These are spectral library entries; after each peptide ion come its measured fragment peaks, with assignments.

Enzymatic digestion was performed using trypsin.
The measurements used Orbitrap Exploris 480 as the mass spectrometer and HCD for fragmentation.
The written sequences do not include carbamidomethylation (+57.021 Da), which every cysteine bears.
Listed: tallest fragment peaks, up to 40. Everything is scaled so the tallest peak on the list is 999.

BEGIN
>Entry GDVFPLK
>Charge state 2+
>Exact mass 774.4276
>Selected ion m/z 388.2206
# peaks
260.197 : 137 "y2";
261.159 : 137;
268.166 : 140;
272.124 : 208 "b3";
272.162 : 142;
273.161 : 146;
285.189 : 109;
294.181 : 403;
331.233 : 101;
332.237 : 106;
338.688 : 126;
344.197 : 142 "internal VFP";
357.250 : 436 "y3";
379.702 : 725;
383.194 : 102;
391.198 : 98 "a4";
414.271 : 615;
419.192 : 98 "b4";
446.327 : 92;
465.229 : 110;
483.236 : 218;
504.319 : 942 "y4";
531.350 : 106;
532.351 : 439;
533.349 : 743;
534.342 : 148;
538.301 : 363;
543.327 : 97;
551.316 : 182;
561.338 : 999;
584.293 : 125;
603.388 : 236 "y5";
612.294 : 273;
639.349 : 186;
646.440 : 174;
649.334 : 151;
660.409 : 383;
664.405 : 101;
674.422 : 95;
703.462 : 542
END
Certainty: 95%

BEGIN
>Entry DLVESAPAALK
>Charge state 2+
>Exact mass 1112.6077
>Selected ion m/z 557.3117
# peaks
258.146 : 19;
260.196 : 64 "y2";
282.181 : 33;
283.167 : 31;
311.172 : 22 "internal APAA";
316.152 : 27 "internal VES";
325.224 : 29;
328.186 : 164 "b3";
331.234 : 61 "y3";
344.214 : 27;
353.219 : 52 "internal PAAL";
369.178 : 43;
380.192 : 46;
398.204 : 43;
402.271 : 21 "y4";
434.251 : 30 "y9-H2O²⁺";
438.195 : 29;
443.254 : 24 "y9²⁺";
457.236 : 37;
493.278 : 31;
499.324 : 380 "y5";
509.237 : 58;
511.286 : 27;
514.300 : 23;
527.246 : 39;
570.361 : 151 "y6";
571.371 : 31;
598.355 : 79;
622.320 : 33;
640.325 : 26;
657.392 : 723 "y7";
726.409 : 24;
746.393 : 41;
768.426 : 140 "y8-H2O";
770.503 : 22;
786.435 : 999 "y8";
801.446 : 35;
813.454 : 20;
853.388 : 28;
885.503 : 408 "y9"
END
Certainty: 99%